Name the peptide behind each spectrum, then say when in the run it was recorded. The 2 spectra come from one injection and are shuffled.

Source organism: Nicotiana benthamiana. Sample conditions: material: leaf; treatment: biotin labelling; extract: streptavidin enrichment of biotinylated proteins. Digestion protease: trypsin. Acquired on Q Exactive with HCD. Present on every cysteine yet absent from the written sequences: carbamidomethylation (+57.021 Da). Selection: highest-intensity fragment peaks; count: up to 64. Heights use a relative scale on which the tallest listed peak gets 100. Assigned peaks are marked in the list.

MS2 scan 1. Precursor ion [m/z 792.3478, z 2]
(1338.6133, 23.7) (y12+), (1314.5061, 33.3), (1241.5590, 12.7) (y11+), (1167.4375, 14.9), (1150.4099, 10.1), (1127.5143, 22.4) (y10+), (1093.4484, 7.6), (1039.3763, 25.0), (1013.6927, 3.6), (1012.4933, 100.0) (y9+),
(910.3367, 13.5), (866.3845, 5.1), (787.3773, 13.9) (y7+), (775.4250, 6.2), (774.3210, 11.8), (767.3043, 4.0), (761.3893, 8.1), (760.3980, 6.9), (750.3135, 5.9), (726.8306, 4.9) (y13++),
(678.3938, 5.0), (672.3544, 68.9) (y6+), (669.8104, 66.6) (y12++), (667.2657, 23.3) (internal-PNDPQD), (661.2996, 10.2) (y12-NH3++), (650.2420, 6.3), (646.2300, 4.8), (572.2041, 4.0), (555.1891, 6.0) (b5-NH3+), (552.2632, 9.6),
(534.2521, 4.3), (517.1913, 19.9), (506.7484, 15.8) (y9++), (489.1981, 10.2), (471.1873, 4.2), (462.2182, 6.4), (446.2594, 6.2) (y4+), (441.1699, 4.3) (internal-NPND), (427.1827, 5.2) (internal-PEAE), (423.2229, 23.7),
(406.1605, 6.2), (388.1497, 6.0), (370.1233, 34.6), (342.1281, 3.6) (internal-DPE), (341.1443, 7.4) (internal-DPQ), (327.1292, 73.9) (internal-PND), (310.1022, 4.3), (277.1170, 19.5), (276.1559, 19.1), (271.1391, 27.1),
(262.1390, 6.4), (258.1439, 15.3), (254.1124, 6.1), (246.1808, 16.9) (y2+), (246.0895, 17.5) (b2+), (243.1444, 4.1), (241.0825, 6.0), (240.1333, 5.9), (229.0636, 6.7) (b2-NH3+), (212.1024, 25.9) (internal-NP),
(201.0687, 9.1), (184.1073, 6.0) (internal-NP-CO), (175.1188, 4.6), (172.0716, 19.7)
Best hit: MNPNDPQDPEAEVK [90%]
RT (min): 16.2

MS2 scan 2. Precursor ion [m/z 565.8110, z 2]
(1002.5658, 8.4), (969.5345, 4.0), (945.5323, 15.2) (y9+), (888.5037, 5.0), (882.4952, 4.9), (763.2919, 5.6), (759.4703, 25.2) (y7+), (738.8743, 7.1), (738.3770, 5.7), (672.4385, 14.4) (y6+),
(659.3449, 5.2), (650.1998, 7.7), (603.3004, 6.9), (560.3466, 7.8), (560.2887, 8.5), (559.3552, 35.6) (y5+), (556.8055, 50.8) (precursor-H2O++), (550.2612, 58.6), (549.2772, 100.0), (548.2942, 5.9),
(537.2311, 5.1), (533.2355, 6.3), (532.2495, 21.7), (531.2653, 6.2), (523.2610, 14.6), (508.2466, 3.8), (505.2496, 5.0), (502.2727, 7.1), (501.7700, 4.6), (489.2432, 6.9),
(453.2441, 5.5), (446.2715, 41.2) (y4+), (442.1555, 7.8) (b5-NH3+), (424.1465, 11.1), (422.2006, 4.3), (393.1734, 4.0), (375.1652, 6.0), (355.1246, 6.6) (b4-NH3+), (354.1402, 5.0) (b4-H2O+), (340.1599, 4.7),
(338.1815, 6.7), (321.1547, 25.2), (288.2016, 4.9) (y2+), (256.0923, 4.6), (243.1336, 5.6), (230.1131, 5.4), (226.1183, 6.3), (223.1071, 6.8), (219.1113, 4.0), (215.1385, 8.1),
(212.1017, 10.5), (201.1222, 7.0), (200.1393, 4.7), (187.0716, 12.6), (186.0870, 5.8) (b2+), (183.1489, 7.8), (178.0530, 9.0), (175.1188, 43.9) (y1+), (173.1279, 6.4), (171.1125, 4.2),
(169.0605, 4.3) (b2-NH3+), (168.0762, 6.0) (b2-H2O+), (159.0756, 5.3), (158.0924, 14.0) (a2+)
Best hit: QGGESLIGTIR [99%]
RT (min): 22.4